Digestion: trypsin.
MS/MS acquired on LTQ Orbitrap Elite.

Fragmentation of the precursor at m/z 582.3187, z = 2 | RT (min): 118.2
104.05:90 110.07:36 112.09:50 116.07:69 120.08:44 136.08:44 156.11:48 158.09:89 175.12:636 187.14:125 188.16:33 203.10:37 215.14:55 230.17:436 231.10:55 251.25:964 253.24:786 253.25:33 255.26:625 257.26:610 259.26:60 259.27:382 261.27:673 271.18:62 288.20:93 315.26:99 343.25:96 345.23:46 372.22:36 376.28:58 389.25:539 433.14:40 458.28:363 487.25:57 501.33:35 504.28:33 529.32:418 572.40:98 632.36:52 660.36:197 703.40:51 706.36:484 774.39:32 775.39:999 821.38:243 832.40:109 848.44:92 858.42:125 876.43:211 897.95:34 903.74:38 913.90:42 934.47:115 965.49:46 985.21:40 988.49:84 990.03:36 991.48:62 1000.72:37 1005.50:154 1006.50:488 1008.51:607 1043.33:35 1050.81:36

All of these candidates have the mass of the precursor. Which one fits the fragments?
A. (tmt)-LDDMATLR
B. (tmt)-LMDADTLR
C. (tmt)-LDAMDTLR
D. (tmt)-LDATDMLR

The peptide is (tmt)-LDAMDTLR (C).

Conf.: firm
Peak assignments: 775.39 (b5) | 175.12 (y1) | 389.25 (y3) | 706.36 (y6) | 230.17 (whole tag) | 529.32 (b3) | 458.28 (b2) | 821.38 (y7) | 876.43 (b6) | 660.36 (b4) | 858.42 (b6-H2O) | 315.26 (a1) | 343.25 (b1) | 288.20 (y2) | 848.44 (a6) | 104.05 (imm M) | 158.09 (y1-NH3) | 271.18 (y2-NH3) | 487.25 (y4-NH3) | 632.36 (a4) | 112.09 (imm R-NH3) | 433.14 (internal DAMD) | 372.22 (y3-NH3) | 501.33 (a3) | 504.28 (y4)